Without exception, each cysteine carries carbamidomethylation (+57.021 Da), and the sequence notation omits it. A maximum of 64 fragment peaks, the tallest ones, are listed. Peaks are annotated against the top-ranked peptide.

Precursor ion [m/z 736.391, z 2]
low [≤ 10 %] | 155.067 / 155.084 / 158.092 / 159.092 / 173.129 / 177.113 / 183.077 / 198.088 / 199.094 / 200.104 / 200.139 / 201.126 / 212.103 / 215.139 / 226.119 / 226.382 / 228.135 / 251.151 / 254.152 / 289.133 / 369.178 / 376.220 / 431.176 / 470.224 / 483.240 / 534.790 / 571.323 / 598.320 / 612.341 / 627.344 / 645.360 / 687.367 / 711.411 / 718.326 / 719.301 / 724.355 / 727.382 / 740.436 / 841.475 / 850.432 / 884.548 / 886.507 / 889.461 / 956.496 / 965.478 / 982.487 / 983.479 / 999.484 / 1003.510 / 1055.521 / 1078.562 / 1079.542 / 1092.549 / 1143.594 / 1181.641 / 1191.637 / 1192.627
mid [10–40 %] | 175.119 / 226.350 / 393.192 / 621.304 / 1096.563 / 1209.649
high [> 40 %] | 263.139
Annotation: b2 (155.084), SL-CO internal (173.129), SL internal (201.126), b3 (254.152), y2 (263.139), b4 (369.178), y3 (376.220), b5 (470.224), b10-H2O(2+) (483.240), b6 (598.320), precursor-H2O(2+) (727.382), b10-H2O (965.478), b10 (983.479), b11-H2O (1078.562), b11-NH3 (1079.542), b11 (1096.563), b12-H2O (1191.637), b12-NH3 (1192.627), b12 (1209.649)
ID: GPVDTKPSNSLIPF
Confidence: very strong
Modified residues: none | Calculated mass: 1470.7718 Da | Bonds covered: 8 of 13 | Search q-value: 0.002 | Protein: Serine/threonine-protein kinase MRCK gamma (CDC42BPG, Q6DT37) | Residues: 802-815 | Specificity: one end was not made by the enzyme

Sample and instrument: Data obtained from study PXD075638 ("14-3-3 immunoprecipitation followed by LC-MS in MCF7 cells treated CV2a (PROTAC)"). Taxon: Homo sapiens. Experimental condition: strain: MCF7; material: cells; extract: pan-14-3-3 immunoprecipitation. The proteins were cleaved with trypsin. Note that the data were acquired on Orbitrap Exploris 480 with HCD fragmentation.